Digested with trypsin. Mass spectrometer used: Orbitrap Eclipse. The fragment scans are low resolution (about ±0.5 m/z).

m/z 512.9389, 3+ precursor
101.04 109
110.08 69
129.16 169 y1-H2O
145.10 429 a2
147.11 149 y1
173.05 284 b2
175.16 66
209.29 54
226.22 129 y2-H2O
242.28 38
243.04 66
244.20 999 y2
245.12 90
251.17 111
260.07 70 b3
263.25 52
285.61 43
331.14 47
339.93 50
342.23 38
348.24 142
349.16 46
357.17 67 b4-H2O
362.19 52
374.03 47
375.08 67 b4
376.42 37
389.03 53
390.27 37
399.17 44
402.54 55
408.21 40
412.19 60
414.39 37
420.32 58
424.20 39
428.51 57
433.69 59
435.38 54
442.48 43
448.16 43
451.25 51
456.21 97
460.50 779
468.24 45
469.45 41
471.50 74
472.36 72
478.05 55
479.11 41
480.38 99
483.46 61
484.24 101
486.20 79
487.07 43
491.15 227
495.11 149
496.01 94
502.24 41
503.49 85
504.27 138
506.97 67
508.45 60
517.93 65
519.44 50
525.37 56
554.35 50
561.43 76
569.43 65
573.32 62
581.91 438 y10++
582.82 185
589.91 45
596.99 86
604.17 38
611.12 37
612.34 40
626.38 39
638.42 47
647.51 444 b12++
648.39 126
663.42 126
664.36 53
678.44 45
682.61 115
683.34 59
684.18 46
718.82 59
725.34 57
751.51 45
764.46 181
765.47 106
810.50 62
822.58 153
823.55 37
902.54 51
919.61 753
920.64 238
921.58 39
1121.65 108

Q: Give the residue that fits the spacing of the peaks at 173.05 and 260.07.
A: The distance between the peaks is 87.02, which fits the residue mass of serine (S), 87.03.

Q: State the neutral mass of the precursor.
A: The value is 1535.795 Da, the product of (m/z − 1.00728) and 3.

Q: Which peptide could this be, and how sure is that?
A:
  TASDPPKREPVDPK: 0.99

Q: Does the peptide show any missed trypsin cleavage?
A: Yes, 2: after K7 and R8.

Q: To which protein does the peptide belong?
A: Variable surface lipoprotein (TGME49_306350, S8EVK4), residues 296 to 309.

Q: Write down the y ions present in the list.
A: y1, y2 and y10.